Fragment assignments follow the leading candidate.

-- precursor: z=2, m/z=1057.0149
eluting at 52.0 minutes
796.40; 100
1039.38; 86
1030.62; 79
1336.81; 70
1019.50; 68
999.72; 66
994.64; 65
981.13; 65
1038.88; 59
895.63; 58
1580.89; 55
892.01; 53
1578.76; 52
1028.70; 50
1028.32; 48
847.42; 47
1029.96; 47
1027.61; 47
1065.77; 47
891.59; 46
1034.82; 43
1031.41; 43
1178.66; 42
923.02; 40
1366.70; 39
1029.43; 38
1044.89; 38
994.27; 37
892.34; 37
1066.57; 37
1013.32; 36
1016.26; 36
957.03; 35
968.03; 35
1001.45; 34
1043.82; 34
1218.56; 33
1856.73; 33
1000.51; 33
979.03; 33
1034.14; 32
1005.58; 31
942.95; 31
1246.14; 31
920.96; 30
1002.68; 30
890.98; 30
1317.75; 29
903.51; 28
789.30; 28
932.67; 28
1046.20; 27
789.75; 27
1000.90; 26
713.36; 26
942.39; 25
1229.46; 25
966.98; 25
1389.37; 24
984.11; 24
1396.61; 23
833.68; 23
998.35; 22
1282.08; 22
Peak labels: 796.40 (y7+), 895.63 (y8+ +V), 994.64 (y9+ +V), 1065.77 (y10+ +A), 1178.66 (y11+ +I), 1336.81 (y13+ +SA), 1580.89 (y15+ +ED), 1856.73 (y17+ +EF), 1218.56 (b11+), 1317.75 (b12+ +V), 984.11 (y18-H2O++), 847.42 (b7-NH3+), 932.67 (b17-H2O++), 1066.57 (y10+ 13C)
Suggested sequence: KQEFEDSAIAVVYAENSGR (confidence 0.90)
Mods: none; Formula: C91H141N25O33; Explained intensity: 26%; Stretches of unproven order: K1-Q2, E3-F4, E5-D6, S7-A8, Y13-R19

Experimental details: Organism(s): Arabidopsis thaliana. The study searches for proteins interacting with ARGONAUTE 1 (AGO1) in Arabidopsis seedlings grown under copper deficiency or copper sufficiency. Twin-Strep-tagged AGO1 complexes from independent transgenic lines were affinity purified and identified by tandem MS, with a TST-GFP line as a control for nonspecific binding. Conditions of this sample: strain: Col-0; material: seedlings; time: 12 days growth; extract: Strep-Tactin affinity purification of TST-AGO1 complexes. The sample was digested using trypsin. The peptide ions were fragmented by CID; the mass spectrometer was Orbitrap Fusion. Fragment m/z values are accurate only to about 0.5.